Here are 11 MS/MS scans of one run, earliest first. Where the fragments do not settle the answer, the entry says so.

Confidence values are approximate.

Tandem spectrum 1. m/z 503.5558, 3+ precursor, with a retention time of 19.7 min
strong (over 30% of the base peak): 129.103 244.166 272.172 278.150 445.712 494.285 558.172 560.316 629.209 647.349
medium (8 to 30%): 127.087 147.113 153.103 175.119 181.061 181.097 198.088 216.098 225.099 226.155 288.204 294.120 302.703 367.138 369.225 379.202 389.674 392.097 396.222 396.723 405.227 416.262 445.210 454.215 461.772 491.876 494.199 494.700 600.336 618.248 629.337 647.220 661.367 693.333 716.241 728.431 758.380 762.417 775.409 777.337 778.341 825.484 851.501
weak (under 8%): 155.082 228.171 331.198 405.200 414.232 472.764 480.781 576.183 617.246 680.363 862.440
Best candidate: SHS(ph)PSASQSGSQLR 98%
Calculated mass: 1507.6416 Da
Mass error: +2.6 ppm
Neutral mass: 1507.646 Da
Assigned peaks:
| m/z | ion |
|---|---|
| 175.119 | y1 |
| 225.099 | b2 |
| 288.204 | y2 |
| 294.120 | b3-H3PO4 |
| 379.202 | y7-H2O²⁺ |
| 392.097 | b3 |
| 416.262 | y3 |
| 558.172 | b5-H2O |
| 560.316 | y5 |
| 576.183 | b5 |
| 629.209 | b6-H2O |
| 629.337 | y6-H2O |
| 647.220 | b6 |
| 647.349 | y6 |
| 716.241 | b7-H2O |
| 758.380 | y7-NH3 |
| 775.409 | y7 |
| 862.440 | y8 |

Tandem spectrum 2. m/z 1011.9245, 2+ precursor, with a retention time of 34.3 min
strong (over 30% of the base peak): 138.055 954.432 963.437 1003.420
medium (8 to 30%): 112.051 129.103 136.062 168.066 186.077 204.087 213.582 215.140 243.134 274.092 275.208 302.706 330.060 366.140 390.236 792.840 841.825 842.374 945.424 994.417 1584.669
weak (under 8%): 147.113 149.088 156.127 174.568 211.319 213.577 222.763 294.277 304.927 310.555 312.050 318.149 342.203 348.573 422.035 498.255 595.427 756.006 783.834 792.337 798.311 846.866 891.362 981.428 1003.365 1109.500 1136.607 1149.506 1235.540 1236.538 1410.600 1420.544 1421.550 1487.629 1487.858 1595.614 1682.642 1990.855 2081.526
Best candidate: ELVSSSSS(ph)GSDSDSEVDKK 40% or ELVSSSS(ph)SGSDSDSEVDKK 20% or ELVSSSSSGSDS(ph)DSEVDKK 10% or ELVSSSSSGSDSDS(ph)EVDKK 10%
The fragments leave the site open.
Neutral mass: 2021.834 Da
Assigned peaks (top candidate):
| m/z | ion |
|---|---|
| 129.103 | y1-H2O |
| 147.113 | y1 |
| 215.140 | a2 |
| 243.134 | b2 |
| 275.208 | y2 |
| 342.203 | b3 |
| 390.236 | y3 |
| 498.255 | b5-H2O |
| 792.337 | y16-H3PO4²⁺ |
| 1003.420 | parent-NH3²⁺ |
| 1109.500 | y10 |
| 1235.540 | y12-H3PO4 |
| 1236.538 | y12-H3PO4 isotope |
| 1420.544 | y13 |
| 1421.550 | y13 isotope |

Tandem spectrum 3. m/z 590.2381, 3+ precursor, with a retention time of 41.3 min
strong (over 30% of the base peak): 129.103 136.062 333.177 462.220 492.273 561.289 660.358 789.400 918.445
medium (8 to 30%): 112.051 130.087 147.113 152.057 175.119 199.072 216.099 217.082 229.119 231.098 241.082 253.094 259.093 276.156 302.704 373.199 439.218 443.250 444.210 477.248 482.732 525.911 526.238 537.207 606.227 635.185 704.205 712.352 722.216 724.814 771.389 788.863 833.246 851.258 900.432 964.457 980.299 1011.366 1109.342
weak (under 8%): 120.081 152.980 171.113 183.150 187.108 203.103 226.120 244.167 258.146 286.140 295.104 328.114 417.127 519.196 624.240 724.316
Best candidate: DHS(ph)SQSEEEVVEGEK 65% or DHSS(ph)QSEEEVVEGEK 35%
The fragments leave the site open.
Neutral mass: 1767.692 Da
Assigned peaks (top candidate):
| m/z | ion |
|---|---|
| 129.103 | y1-H2O |
| 130.087 | y1-NH3 |
| 147.113 | y1 |
| 199.072 | SE-H2O internal |
| 216.099 | SQ internal |
| 217.082 | SE internal |
| 229.119 | EV internal |
| 231.098 | EE-CO internal |
| 241.082 | EE-H2O internal |
| 253.094 | b2 |
| 258.146 | y2-H2O |
| 259.093 | EE internal |
| 276.156 | y2 |
| 286.140 | VEG internal |
| 333.177 | y3 |
| 417.127 | b7-H2O²⁺ |
| 444.210 | y4-H2O |
| 462.220 | y4 |
| 537.207 | b5-H3PO4 |
| 561.289 | y5 |
| 624.240 | b6-H3PO4 |
| 635.185 | b5 |
| 660.358 | y6 |
| 704.205 | b6-H2O |
| 722.216 | b6 |
| 771.389 | y7-H2O |
| 789.400 | y7 |
| 833.246 | b7-H2O |
| 851.258 | b7 |
| 900.432 | y8-H2O |
| 918.445 | y8 |
| 980.299 | b8 |
| 1011.366 | b9-H3PO4 |
| 1109.342 | b9 |

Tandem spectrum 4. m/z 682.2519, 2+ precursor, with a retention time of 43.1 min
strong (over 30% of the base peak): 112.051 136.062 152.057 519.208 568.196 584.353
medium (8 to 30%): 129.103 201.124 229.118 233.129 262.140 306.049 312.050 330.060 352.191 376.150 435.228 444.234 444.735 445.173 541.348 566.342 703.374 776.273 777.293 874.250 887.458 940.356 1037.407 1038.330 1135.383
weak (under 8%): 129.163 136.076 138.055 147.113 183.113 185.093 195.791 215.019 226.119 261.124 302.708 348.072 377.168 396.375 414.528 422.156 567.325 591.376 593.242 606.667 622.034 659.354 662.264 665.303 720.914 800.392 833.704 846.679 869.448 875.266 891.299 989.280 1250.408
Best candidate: LDPYDS(ph)SEDDK 90% or LDPYDSS(ph)EDDK 5%
The fragments leave the site open.
Calculated mass: 1362.4864 Da
Mass error: +2.1 ppm
Neutral mass: 1362.489 Da
Assigned peaks (top candidate):
| m/z | ion |
|---|---|
| 129.103 | y1-H2O |
| 136.076 | Y immonium |
| 147.113 | y1 |
| 201.124 | a2 |
| 229.118 | b2 |
| 262.140 | y2 |
| 376.150 | DPY internal |
| 377.168 | y3 |
| 519.208 | y9-H3PO4²⁺ |
| 568.196 | y9²⁺ |
| 593.242 | y5 |
| 662.264 | y6-H3PO4 |
| 777.293 | y7-H3PO4 |
| 875.266 | y7 |
| 940.356 | y8-H3PO4 |
| 1037.407 | y9-H3PO4 |
| 1038.330 | y8 |
| 1135.383 | y9 |
| 1250.408 | y10 |

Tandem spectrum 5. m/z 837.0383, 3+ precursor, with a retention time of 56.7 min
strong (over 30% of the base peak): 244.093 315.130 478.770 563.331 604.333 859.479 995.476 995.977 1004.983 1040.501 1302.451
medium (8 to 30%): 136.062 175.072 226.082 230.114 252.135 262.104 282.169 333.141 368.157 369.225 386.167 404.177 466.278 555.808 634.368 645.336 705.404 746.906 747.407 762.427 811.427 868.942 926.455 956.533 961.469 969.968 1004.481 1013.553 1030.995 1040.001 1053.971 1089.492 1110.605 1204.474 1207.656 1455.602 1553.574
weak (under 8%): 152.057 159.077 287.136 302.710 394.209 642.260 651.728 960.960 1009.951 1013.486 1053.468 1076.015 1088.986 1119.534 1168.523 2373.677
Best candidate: SSSAASS(ph)DDEREPPGPPGAAPPPPR 95%
Calculated mass: 2508.0918 Da
Mass error: +0.5 ppm
Neutral mass: 2508.093 Da
Assigned peaks:
| m/z | ion |
|---|---|
| 159.077 | SA internal |
| 175.072 | b2 |
| 230.114 | SAA internal |
| 244.093 | b3-H2O |
| 252.135 | PPG internal |
| 262.104 | b3 |
| 282.169 | y5²⁺ |
| 315.130 | b4-H2O |
| 333.141 | b4 |
| 369.225 | y3 |
| 386.167 | b5-H2O |
| 394.209 | PPGAA internal |
| 404.177 | b5 |
| 466.278 | y4 |
| 478.770 | y10²⁺ |
| 555.808 | y12²⁺ |
| 563.331 | y5 |
| 604.333 | y13²⁺ |
| 634.368 | y6 |
| 651.728 | b12²⁺ |
| 705.404 | y7 |
| 746.906 | y15²⁺ |
| 747.407 | y15²⁺ isotope |
| 762.427 | y8 |
| 811.427 | y16²⁺ |
| 859.479 | y9 |
| 868.942 | y17²⁺ |
| 926.455 | y18²⁺ |
| 956.533 | y10 |
| 960.960 | y19-H3PO4²⁺ |
| 961.469 | y19-H3PO4²⁺ isotope |
| 1004.481 | y20-H3PO4²⁺ |
| 1004.983 | y20-H3PO4²⁺ isotope |
| 1009.951 | y19²⁺ |
| 1013.553 | y11 |
| 1040.001 | y21-H3PO4²⁺ |
| 1040.501 | y21-H3PO4²⁺ isotope |
| 1053.468 | y20²⁺ |
| 1053.971 | y20²⁺ isotope |
| 1088.986 | y21²⁺ |
| 1089.492 | y21²⁺ isotope |
| 1110.605 | y12 |
| 1204.474 | b12-H3PO4 |
| 1207.656 | y13 |
| 1302.451 | b12 |
| 1455.602 | b15-H3PO4 |
| 1553.574 | b15 |

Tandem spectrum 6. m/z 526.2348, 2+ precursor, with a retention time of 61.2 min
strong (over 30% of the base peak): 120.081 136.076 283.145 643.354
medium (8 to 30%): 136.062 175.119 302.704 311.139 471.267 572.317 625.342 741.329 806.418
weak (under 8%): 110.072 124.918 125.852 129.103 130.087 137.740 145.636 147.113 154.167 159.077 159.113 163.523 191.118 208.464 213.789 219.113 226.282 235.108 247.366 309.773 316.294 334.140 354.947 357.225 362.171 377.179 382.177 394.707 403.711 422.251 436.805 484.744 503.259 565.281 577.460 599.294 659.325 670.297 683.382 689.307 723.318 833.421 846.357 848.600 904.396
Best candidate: FYATNLS(ph)R 95%
Calculated mass: 1050.4536 Da
Mass error: +1.4 ppm
Neutral mass: 1050.455 Da
Assigned peaks:
| m/z | ion |
|---|---|
| 120.081 | F immonium |
| 136.076 | Y immonium |
| 175.119 | y1 |
| 235.108 | YA internal |
| 283.145 | a2 |
| 311.139 | b2 |
| 357.225 | y3-H3PO4 |
| 382.177 | b3 |
| 403.711 | y7-H3PO4²⁺ |
| 471.267 | y4-H3PO4 |
| 572.317 | y5-H3PO4 |
| 643.354 | y6-H3PO4 |
| 670.297 | y5 |
| 723.318 | y6-H2O |
| 741.329 | y6 |
| 806.418 | y7-H3PO4 |
| 904.396 | y7 |

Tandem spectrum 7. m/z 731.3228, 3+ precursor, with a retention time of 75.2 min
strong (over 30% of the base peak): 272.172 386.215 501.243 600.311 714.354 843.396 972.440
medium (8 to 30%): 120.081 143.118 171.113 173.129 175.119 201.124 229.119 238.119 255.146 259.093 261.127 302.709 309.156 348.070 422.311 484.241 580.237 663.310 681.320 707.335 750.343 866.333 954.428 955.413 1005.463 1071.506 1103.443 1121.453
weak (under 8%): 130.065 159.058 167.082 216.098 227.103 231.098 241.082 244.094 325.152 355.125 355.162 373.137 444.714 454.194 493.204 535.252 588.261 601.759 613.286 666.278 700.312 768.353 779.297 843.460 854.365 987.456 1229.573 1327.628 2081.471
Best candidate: GLSS(ph)PEQSPGTVEENVDNPR 80% or GLS(ph)SPEQSPGTVEENVDNPR 20%
The fragments leave the site open.
Neutral mass: 2190.947 Da
Assigned peaks (top candidate):
| m/z | ion |
|---|---|
| 143.118 | a2 |
| 171.113 | b2 |
| 173.129 | LS-CO internal |
| 175.119 | y1 |
| 201.124 | LS internal |
| 216.098 | QS internal |
| 227.103 | PE internal |
| 229.119 | VE internal |
| 231.098 | EE-CO internal |
| 241.082 | EE-H2O internal |
| 244.094 | EN internal |
| 255.146 | y2-NH3 |
| 259.093 | EE internal |
| 272.172 | y2 |
| 355.125 | EEN-H2O internal |
| 355.162 | PEQ internal |
| 373.137 | EEN internal |
| 386.215 | y3 |
| 484.241 | PGTVE internal |
| 501.243 | y4 |
| 600.311 | y5 |
| 613.286 | PGTVEE internal |
| 681.320 | b7-H3PO4 |
| 707.335 | y13²⁺ |
| 714.354 | y6 |
| 768.353 | b8-H3PO4 |
| 779.297 | b7 |
| 843.396 | y7 |
| 866.333 | b8 |
| 954.428 | y8-H2O |
| 955.413 | y8-NH3 |
| 972.440 | y8 |
| 1071.506 | y9 |
| 1103.443 | b11-H2O |
| 1121.453 | b11 |
| 1229.573 | y11 |

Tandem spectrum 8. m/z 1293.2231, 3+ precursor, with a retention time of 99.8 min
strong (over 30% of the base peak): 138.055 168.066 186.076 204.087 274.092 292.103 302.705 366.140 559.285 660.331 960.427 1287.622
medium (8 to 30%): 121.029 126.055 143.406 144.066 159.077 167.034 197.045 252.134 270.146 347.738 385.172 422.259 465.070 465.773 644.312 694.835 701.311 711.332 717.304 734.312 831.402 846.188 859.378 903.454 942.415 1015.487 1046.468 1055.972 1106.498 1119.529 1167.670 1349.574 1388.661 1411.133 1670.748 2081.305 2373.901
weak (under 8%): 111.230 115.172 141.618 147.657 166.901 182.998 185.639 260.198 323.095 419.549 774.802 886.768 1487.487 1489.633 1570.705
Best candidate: SATPATDGSATPATDGS(ph)VT(ph)PATDGSITPATDGSVTPATDR 15% or SATPATDGSATPATDGSVT(ph)PATDGS(ph)ITPATDGSVTPATDR 15% or SATPATDGSATPAT(ph)DGSVT(ph)PATDGSITPATDGSVTPATDR 10% or SATPATDGSATPATDGSVTPAT(ph)DGS(ph)ITPATDGSVTPATDR 10%
The fragments leave the site open.
Neutral mass: 3876.647 Da
Assigned peaks (top candidate):
| m/z | ion |
|---|---|
| 159.077 | b2 |
| 252.134 | ATP-H2O internal |
| 270.146 | ATP internal |
| 385.172 | PATD internal |
| 559.285 | y5 |
| 644.312 | y13²⁺ |
| 660.331 | y6 |
| 694.835 | y14²⁺ |
| 701.311 | b8 |
| 859.378 | b10 |
| 903.454 | y9 |
| 942.415 | b11-H2O |
| 960.427 | b11 |
| 1015.487 | y21²⁺ |
| 1119.529 | y11 |
| 1287.622 | y13 |
| 1388.661 | y14 |

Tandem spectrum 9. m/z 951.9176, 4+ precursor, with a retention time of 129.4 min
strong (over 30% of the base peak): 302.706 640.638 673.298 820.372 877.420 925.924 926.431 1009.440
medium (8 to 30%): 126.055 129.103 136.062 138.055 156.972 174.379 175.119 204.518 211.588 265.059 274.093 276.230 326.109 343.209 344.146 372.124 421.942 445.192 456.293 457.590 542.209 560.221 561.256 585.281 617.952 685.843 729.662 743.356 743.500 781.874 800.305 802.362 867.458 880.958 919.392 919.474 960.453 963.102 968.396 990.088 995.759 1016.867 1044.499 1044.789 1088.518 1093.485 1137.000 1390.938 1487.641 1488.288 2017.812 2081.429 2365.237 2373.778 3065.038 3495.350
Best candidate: DTLDDLFPNEDEQSPAPS(ph)PGGGDVSGQHGGYEIPAR 90%
Calculated mass: 3803.6224 Da
Mass error: +5.0 ppm
Neutral mass: 3803.641 Da
Assigned peaks:
| m/z | ion |
|---|---|
| 175.119 | y1 |
| 265.059 | PS(ph) internal |
| 343.209 | y3 |
| 344.146 | LDD internal |
| 445.192 | b4 |
| 456.293 | y4 |
| 542.209 | b5-H2O |
| 560.221 | b5 |
| 585.281 | y18³⁺ |
| 673.298 | b6 |
| 685.843 | y13²⁺ |
| 743.356 | y14²⁺ |
| 802.362 | b7-H2O |
| 820.372 | b7 |
| 877.420 | y18²⁺ |
| 960.453 | y20-H3PO4²⁺ |
| 995.759 | y29³⁺ |
| 1009.440 | y20²⁺ |
| 1044.499 | y22-H3PO4²⁺ |
| 1044.789 | y30³⁺ |
| 1093.485 | y22²⁺ |
| 1137.000 | y23²⁺ |

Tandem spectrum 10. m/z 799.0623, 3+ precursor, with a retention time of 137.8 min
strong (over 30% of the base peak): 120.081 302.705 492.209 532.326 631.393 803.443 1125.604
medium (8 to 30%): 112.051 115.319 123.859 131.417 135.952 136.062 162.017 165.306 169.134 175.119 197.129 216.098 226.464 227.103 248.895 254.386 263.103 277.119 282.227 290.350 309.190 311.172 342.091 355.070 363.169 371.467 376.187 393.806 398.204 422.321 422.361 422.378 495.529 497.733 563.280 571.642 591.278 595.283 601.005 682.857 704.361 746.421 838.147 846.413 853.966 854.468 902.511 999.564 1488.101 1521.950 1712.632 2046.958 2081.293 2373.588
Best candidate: NTFEVIPVNSAGS(ph)PVGDVPFIR 95%
Calculated mass: 2394.1621 Da
Mass error: +1.2 ppm
Neutral mass: 2394.165 Da
Assigned peaks:
| m/z | ion |
|---|---|
| 120.081 | F immonium |
| 175.119 | y1 |
| 216.098 | b2 |
| 311.172 | PVN internal |
| 363.169 | b3 |
| 376.187 | FEV internal |
| 398.204 | PVNS internal |
| 492.209 | b4 |
| 532.326 | y4 |
| 563.280 | a5 |
| 591.278 | b5 |
| 631.393 | y5 |
| 704.361 | b6 |
| 746.421 | y6 |
| 803.443 | y7 |
| 846.413 | y16²⁺ |
| 853.966 | y17-H3PO4²⁺ |
| 854.468 | y17-H3PO4²⁺ isotope |
| 902.511 | y8 |
| 999.564 | y9 |
| 1125.604 | y11-H3PO4 |

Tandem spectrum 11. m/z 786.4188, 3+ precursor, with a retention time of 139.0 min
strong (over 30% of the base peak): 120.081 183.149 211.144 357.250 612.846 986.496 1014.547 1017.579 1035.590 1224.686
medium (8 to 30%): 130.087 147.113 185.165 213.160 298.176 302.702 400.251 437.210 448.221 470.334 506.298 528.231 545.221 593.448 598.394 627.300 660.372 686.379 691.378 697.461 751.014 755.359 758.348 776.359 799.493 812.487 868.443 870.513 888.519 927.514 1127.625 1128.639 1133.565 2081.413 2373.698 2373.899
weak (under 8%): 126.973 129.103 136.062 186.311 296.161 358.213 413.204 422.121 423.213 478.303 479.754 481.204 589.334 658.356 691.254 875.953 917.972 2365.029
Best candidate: VIST(ph)PPTPIFPISDDVGAIPIK 65% or VIS(ph)TPPTPIFPISDDVGAIPIK 30%
The fragments leave the site open.
Neutral mass: 2356.235 Da
Assigned peaks (top candidate):
| m/z | ion |
|---|---|
| 120.081 | F immonium |
| 129.103 | y1-H2O |
| 130.087 | y1-NH3 |
| 147.113 | y1 |
| 183.149 | PI-CO internal |
| 185.165 | a2 |
| 211.144 | PI internal |
| 213.160 | b2 |
| 296.161 | PPT internal |
| 298.176 | PIS internal |
| 357.250 | y3 |
| 358.213 | PIF internal |
| 413.204 | PISD internal |
| 470.334 | y4 |
| 481.204 | b4 |
| 506.298 | PPTPI internal |
| 528.231 | PISDD internal |
| 598.394 | y6 |
| 612.846 | y12²⁺ |
| 627.300 | PISDDV internal |
| 686.379 | y13²⁺ |
| 697.461 | y7 |
| 758.348 | b7-H2O |
| 776.359 | b7 |
| 812.487 | y8 |
| 888.519 | b9-H3PO4 |
| 927.514 | y9 |
| 986.496 | b9 |
| 1014.547 | y10 |
| 1035.590 | b10-H3PO4 |
| 1127.625 | y11 |
| 1133.565 | b10 |
| 1224.686 | y12 |

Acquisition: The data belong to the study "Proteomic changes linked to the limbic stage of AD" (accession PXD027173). organism=Homo sapiens. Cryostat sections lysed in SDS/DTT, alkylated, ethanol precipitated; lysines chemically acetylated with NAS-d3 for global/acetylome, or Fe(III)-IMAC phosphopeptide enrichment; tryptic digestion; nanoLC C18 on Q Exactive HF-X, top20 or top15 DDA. Recorded for this sample: material: brain tissue, hippocampal formation; clinical group: Alzheimer's disease (Braak stage III-IV); extract: Fe(III)-IMAC phosphopeptide enrichment. The protein sample was treated with trypsin for digestion. MS2 fragmentation method: HCD.